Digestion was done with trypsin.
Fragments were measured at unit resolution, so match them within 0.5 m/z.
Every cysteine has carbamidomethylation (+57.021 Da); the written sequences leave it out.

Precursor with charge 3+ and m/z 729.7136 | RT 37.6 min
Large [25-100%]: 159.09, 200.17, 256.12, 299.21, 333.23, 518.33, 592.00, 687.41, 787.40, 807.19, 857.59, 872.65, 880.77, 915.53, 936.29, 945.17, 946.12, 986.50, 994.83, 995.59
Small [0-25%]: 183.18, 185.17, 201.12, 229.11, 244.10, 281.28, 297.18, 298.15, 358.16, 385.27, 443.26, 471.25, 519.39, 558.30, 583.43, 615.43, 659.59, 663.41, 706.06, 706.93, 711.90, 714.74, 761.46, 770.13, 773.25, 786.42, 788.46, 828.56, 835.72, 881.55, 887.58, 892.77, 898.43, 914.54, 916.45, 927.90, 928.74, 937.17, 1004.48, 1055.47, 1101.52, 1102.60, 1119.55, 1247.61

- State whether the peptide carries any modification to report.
  No modification to report.

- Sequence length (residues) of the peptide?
  It has 19 residues.

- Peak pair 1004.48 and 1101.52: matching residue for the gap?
  Taking the difference yields 97.04, in agreement with proline (P), residue mass 97.05.

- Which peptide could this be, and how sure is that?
  AKVEFNIRKPNEGADGQWK (prob. 99%)

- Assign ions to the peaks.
  159.09 imm(W); 183.18 b2-NH3; 200.17 b2; 281.28 b3-H2O; 299.21 b3; 333.23 y2; 443.26 y3-H2O; 518.33 y4; 558.30 b5-NH3; 583.43 b10-H2O++; 761.46 y7; 807.19 y14++; 835.72 b15++; 880.77 y15++; 927.90 b17++; 945.17 y16++; 994.83 y17++; 1004.48 y9; 1101.52 y10; 1102.60 y10 isotope

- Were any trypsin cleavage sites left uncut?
  2, namely after K2 and R8.

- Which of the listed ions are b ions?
  b2, b3, b15 and b17.